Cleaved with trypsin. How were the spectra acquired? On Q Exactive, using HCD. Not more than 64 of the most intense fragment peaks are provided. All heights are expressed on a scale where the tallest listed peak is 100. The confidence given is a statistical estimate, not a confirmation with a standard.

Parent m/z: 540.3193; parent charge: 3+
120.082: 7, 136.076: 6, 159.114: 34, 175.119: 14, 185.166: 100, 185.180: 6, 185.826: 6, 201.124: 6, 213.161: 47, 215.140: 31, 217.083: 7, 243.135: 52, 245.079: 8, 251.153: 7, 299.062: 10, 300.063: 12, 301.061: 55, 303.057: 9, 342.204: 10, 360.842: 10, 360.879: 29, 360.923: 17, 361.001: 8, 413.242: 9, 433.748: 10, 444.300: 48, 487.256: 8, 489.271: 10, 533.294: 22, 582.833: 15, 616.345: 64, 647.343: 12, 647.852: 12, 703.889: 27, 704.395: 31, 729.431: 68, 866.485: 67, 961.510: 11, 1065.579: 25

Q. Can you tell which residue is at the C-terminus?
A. Arginine, i.e. R.

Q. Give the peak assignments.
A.
175.119 → y1
444.300 → y4
616.345 → y6
729.431 → y7
866.485 → y8
433.748 → y8++
1065.579 → y10
533.294 → y10++
582.833 → y11++
647.343 → y12++
703.889 → y13++
213.161 → b2
489.271 → y9-NH3++
185.166 → a2
215.140 → int. LE-CO
243.135 → int. LE
251.153 → int. HL
342.204 → int. VLE
413.242 → int. LEVA
704.395 → y13++ isotope

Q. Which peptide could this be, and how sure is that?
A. LVLEVAQHLGDGIVR (99%)

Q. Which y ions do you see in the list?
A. y1, y4, y6, y7, y8, y10, y11, y12 and y13.